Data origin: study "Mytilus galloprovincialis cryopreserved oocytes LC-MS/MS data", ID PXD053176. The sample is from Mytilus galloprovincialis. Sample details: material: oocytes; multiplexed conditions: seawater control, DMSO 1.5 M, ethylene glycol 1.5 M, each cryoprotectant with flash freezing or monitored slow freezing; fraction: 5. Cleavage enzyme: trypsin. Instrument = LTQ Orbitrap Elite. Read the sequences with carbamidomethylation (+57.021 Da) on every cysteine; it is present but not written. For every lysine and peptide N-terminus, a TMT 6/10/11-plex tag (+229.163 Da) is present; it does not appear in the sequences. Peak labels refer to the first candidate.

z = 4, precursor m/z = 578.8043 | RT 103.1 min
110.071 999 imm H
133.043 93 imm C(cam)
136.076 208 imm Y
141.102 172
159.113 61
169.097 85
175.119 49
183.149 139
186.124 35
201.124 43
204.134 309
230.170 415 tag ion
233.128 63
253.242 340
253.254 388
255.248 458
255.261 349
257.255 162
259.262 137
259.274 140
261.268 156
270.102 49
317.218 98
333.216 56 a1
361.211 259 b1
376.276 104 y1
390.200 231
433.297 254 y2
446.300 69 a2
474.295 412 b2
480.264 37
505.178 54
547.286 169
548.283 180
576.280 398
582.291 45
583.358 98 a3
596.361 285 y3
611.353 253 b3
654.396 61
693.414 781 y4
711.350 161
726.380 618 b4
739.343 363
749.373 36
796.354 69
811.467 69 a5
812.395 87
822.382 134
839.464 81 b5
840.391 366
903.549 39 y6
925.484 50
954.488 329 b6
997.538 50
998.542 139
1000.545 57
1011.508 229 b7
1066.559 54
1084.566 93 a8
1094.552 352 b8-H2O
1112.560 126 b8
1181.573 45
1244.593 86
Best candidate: MIHDLDGTCHPIPYGK, secure, 99%
Modified residues: only the fixed ones
Molecular formula: C97[13C]8H164N24[15N]2O28S2
Calculated mass: 2311.1859 Da
Error: +1.0 ppm
Bond coverage: 13 of 15
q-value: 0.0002